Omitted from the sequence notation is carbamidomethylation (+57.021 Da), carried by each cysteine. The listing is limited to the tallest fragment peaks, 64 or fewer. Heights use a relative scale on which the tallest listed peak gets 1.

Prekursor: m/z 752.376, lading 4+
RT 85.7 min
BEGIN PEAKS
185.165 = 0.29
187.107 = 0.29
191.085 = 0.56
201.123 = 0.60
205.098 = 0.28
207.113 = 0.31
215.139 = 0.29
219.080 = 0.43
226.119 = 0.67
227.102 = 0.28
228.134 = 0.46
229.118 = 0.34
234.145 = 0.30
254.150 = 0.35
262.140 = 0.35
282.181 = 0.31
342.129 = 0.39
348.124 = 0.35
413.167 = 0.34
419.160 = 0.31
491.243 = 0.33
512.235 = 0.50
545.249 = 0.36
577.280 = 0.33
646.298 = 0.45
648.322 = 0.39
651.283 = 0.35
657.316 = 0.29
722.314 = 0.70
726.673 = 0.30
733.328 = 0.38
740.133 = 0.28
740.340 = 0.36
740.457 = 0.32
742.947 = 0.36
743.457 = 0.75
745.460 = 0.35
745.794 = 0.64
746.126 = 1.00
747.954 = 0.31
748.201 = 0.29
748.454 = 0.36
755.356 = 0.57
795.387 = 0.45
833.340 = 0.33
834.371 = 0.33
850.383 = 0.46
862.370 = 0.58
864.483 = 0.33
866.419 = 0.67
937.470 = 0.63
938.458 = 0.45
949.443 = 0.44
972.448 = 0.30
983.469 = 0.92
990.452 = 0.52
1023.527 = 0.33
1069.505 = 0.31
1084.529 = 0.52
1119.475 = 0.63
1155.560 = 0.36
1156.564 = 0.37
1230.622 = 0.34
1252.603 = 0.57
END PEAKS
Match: DKPEDAVLDVQGIATVTPAIVQACTQDK, carrying an aluminium ion in place of three protons (+23.958 Da) at an undetermined site - uncertain, 40%
Labelled peaks:
BEGIN PEAKS
185.165 = 0.29 unassigned
187.107 = 0.29 unassigned
191.085 = 0.56 unassigned
201.123 = 0.60 unassigned
205.098 = 0.28 unassigned
207.113 = 0.31 unassigned
215.139 = 0.29 unassigned
219.080 = 0.43 unassigned
226.119 = 0.67 b2-H2O+
227.102 = 0.28 b2-NH3+
228.134 = 0.46 unassigned
229.118 = 0.34 unassigned
234.145 = 0.30 unassigned
254.150 = 0.35 unassigned
262.140 = 0.35 y2+
282.181 = 0.31 int. PAI
342.129 = 0.39 int. PED
348.124 = 0.35 unassigned
413.167 = 0.34 int. PEDA
419.160 = 0.31 unassigned
491.243 = 0.33 y4+
512.235 = 0.50 int. PEDAV
545.249 = 0.36 unassigned
577.280 = 0.33 unassigned
646.298 = 0.45 b12++
648.322 = 0.39 unassigned
651.283 = 0.35 y5+
657.316 = 0.29 unassigned
722.314 = 0.70 y6+
726.673 = 0.30 unassigned
733.328 = 0.38 unassigned
740.133 = 0.28 unassigned
740.340 = 0.36 unassigned
740.457 = 0.32 unassigned
742.947 = 0.36 unassigned
743.457 = 0.75 unassigned
745.460 = 0.35 unassigned
745.794 = 0.64 unassigned
746.126 = 1.00 unassigned
747.954 = 0.31 unassigned
748.201 = 0.29 unassigned
748.454 = 0.36 unassigned
755.356 = 0.57 b7+
795.387 = 0.45 unassigned
833.340 = 0.33 y7-NH3+
834.371 = 0.33 unassigned
850.383 = 0.46 y7+
862.370 = 0.58 unassigned
864.483 = 0.33 unassigned
866.419 = 0.67 unassigned
937.470 = 0.63 b18++
938.458 = 0.45 unassigned
949.443 = 0.44 y8+
972.448 = 0.30 unassigned
983.469 = 0.92 unassigned
990.452 = 0.52 unassigned
1023.527 = 0.33 unassigned
1069.505 = 0.31 unassigned
1084.529 = 0.52 unassigned
1119.475 = 0.63 unassigned
1155.560 = 0.36 unassigned
1156.564 = 0.37 unassigned
1230.622 = 0.34 y11+
1252.603 = 0.57 unassigned
END PEAKS

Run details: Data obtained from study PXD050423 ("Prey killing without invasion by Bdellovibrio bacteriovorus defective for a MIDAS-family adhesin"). Experimental condition: organism: Escherichia coli prey with Bdellovibrio bacteriovorus predator; strain: B. bacteriovorus HD100 Δbd0875 on E. coli S17-1; material: empty bdelloplasts enriched by Percoll gradient; genotype: predator deletion of bd0875 (MIDAS adhesin). Protease used: trypsin. Spectra from Q Exactive, fragmentation method HCD.